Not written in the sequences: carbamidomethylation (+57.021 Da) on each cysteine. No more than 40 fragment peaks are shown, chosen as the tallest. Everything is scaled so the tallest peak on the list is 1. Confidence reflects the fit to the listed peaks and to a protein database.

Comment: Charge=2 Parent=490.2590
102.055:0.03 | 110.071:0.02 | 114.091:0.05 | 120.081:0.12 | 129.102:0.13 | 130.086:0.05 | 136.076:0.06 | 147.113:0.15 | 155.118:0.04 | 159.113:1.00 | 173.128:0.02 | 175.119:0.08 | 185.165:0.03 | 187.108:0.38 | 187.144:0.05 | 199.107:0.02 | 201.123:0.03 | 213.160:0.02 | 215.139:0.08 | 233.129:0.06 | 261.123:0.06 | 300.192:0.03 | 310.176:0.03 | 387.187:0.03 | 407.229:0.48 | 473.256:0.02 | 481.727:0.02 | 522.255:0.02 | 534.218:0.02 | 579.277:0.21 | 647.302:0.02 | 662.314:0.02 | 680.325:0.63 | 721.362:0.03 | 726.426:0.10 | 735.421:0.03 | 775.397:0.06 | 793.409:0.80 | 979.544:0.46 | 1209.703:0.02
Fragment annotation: 147.113 y_1, 310.176 y_2, 407.229 y_3, 522.255 y_4, 579.277 y_5, 680.325 y_6, 793.409 y_7, 187.108 b_2, 300.192 b_3, 129.102 y_1-H2O, 130.086 y_1-NH3, 662.314 y_6-H2O, 775.397 y_7-H2O, 159.113 a_2, 185.165 internal VI-CO, 187.144 internal IT-CO, 213.160 internal VI, 215.139 internal IT, 233.129 internal PY-CO, 261.123 internal PY, 387.187 internal ITGD, 136.076 Imm-Y
Ranked matches:
1. SVITGDPYK (confidence 99%)
Mods: none | Monoisotopic mass: 978.5022 Da | Matched intensity: 79% | Bonds covered: 7 of 8 | Residues the ladder does not order: S1-V2

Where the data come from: Sample from Nicotiana benthamiana. Sample conditions: material: leaf nuclear fractions and isolated Cajal bodies; extract: fluorescence-activated sorted nuclei and particles, crosslink reversed; method: label-free, Orbitrap Exploris 480, top20 HCD; pooled peak list. Digestion protease: trypsin. Peaks come from MaxQuant's processed lists, in which most multiply charged fragments are given as 1+.